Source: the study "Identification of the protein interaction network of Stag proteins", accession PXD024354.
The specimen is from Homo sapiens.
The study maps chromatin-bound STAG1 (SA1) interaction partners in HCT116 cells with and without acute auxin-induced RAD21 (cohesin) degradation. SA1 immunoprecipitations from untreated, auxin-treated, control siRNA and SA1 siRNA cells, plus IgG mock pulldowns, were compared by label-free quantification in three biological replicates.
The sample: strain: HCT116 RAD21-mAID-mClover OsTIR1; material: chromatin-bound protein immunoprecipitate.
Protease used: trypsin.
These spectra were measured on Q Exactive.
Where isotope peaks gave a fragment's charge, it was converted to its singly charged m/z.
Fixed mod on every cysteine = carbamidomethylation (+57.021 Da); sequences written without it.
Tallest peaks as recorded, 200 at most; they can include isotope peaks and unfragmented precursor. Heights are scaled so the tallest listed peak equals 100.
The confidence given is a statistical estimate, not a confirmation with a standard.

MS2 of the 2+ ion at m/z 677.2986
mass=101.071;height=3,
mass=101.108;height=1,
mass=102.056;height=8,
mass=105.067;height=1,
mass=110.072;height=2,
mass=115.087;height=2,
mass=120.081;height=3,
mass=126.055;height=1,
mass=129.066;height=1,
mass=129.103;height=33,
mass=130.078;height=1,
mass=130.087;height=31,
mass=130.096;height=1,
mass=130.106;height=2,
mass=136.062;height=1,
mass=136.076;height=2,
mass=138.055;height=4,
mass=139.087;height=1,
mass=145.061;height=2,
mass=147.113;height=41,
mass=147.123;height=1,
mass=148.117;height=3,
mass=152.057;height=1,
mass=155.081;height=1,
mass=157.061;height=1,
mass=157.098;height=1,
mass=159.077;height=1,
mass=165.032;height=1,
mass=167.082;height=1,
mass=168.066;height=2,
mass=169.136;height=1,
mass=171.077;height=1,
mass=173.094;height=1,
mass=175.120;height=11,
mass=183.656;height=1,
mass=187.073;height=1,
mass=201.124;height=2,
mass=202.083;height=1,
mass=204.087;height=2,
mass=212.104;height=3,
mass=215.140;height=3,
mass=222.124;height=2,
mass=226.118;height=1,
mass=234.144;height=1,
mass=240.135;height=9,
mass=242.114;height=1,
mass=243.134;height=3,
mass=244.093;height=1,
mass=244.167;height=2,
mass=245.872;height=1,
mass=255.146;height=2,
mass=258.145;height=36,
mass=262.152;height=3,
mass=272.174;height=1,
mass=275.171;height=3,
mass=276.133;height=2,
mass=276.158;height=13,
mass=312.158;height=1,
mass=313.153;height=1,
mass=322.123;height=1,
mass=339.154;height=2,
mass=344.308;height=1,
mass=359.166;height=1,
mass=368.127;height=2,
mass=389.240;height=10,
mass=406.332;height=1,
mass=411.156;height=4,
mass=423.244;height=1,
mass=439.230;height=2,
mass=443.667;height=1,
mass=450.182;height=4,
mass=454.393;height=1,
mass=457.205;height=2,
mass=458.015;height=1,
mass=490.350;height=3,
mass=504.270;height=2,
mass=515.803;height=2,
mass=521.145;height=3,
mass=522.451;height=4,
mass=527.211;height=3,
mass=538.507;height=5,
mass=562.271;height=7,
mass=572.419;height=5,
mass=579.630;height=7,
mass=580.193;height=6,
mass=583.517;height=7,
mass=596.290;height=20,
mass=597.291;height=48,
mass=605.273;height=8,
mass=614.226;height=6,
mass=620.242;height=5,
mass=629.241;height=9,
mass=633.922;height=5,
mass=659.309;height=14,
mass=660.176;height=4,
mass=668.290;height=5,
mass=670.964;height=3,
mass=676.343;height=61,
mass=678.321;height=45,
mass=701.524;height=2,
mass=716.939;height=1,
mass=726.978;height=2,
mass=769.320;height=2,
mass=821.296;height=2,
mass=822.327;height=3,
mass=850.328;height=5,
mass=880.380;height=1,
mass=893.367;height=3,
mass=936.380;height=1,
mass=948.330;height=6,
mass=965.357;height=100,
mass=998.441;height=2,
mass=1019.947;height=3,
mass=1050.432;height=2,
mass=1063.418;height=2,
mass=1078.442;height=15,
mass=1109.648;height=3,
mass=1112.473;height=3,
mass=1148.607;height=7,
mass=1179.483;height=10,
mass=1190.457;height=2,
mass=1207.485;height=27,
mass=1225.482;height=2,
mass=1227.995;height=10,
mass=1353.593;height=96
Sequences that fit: {"SGPNTQNEDIEK with a sodium ion in place of a proton (+21.982 Da); the site is not settled": "strong, 90%"}
From protein: Ribosome biogenesis protein BMS1 homolog (BMS1, Q14692); Protein's organism: Homo sapiens
Marked peaks: imm. Q (101.071), imm. K (101.108), imm. E (102.056), y1-H2O+ (129.103), y1-NH3+ (130.087), b2+ (145.061), y1+ (147.113), y1+ M+1 (148.117), int GP (155.081), int PN (212.104), int IE-CO (215.140), b3+ (242.114), int IE (243.134), y2-H2O+ (258.145), y2+ (276.158), int PNT (313.153), y3+ (389.240), b5+ (457.205), y4+ (504.270), y10++ (605.273), prec-H2O++ (668.290), b8+ (850.328), b9-NH3+ (948.330), b9+ (965.357), y8+ (998.441), b10+ (1078.442), a11+ (1179.483), b11-NH3+ (1190.457), b11+ (1207.485), prec+ (1353.593)